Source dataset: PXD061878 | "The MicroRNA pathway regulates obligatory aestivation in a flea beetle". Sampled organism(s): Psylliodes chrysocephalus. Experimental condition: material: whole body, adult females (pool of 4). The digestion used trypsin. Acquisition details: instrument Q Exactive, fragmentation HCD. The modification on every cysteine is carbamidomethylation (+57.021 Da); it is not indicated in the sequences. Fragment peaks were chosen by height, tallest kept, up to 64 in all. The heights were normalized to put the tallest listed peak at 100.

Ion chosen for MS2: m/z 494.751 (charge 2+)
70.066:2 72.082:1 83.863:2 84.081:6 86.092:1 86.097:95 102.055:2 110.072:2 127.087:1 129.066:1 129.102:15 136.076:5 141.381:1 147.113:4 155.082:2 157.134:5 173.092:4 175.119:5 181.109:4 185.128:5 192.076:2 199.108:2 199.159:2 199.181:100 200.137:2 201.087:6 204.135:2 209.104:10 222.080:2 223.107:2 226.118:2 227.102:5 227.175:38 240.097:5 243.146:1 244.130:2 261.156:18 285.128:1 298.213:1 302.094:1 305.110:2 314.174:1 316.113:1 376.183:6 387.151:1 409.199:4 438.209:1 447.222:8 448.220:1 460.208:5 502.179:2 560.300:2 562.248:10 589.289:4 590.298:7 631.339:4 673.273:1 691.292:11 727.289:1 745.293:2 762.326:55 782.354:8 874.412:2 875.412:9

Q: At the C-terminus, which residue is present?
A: K = lysine.

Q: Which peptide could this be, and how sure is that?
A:
#1 LLAEDADNK (confidence 99%)

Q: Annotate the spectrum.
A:
199.181  a(2)
86.097  immonium L/I
762.326  y(7)
227.175  b(2)
261.156  y(2)
129.102  y(1)-H2O
691.292  y(6)
562.248  y(5)
875.412  y(8)
447.222  y(4)
376.183  y(3)
201.087  internal-AE
84.081  immonium K-NH3
185.128  internal-LA
157.134  internal-LA-CO
147.113  y(1)
173.092  internal-AE-CO
745.293  y(7)-NH3
244.130  y(2)-NH3
102.055  immonium E
298.213  b(3)
387.151  internal-AEDA
673.273  y(6)-H2O
438.209  y(8)++
316.113  internal-AED
314.174  internal-LAE
243.146  y(2)-H2O

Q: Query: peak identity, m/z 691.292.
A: Assignment for m/z 691.292: y(6), i.e. the last 6 residues (EDADNK), charge 1+.

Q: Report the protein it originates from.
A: Tropomyosin (PSYICH_LOCUS13360, A0A9P0GJV2), residues 153 to 161.

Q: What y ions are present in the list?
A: y1, y2, y3, y4, y5, y6, y7 and y8.